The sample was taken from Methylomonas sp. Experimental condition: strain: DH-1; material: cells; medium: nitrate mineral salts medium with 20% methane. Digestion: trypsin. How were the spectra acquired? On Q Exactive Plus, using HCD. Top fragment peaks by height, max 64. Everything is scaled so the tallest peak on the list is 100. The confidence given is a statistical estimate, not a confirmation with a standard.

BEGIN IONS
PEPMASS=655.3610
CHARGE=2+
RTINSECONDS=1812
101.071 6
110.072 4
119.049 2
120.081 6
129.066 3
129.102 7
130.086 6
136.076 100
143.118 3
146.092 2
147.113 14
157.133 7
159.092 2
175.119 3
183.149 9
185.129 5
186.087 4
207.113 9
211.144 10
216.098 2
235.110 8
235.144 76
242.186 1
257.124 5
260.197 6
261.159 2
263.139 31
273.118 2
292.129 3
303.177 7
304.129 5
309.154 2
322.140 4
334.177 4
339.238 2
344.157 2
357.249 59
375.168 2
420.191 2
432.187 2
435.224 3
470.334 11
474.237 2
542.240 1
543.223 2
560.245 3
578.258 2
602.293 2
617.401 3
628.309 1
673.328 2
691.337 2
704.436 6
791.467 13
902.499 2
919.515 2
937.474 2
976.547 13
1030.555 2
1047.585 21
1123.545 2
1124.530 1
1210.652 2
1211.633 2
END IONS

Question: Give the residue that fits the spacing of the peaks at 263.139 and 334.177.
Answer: The spacing of 71.038 matches alanine (A), whose residue mass is 71.037.

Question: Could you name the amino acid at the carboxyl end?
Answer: That is lysine (K).

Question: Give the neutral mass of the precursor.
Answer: With 1.00728 as the proton mass, (m/z − 1.00728) × 2 = 1308.707 Da.

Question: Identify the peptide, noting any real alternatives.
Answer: VYAGQSSFLPLK
Posterior probability: 0.99

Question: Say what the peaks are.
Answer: 147.113 is y1 | 260.197 is y2 | 357.249 is y3 | 470.334 is y4 | 617.401 is y5 | 704.436 is y6 | 791.467 is y7 | 976.547 is y9 | 1047.585 is y10 | 1210.652 is y11 | 263.139 is b2 | 334.177 is b3 | 129.102 is y1-H2O | 130.086 is y1-NH3 | 242.186 is y2-H2O | 339.238 is y3-H2O | 902.499 is y8-NH3 | 1030.555 is y10-NH3 | 235.144 is a2 | 129.066 is int(AG) | 183.149 is int(LP-CO) | 186.087 is int(GQ) | 207.113 is int(YA-CO) | 211.144 is int(LP) | 216.098 is int(QS) | 235.110 is int(YA) | 257.124 is int(AGQ) | 261.159 is int(FL) | 273.118 is int(GQS) | 292.129 is int(YAG) | 304.129 is int(SSF-H2O) | 322.140 is int(SSF) | 344.157 is int(AGQS) | 420.191 is int(YAGQ) | 435.224 is int(SSFL) | 101.071 is Q immonium | 120.081 is F immonium | 136.076 is Y immonium

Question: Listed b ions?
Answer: b2 and b3.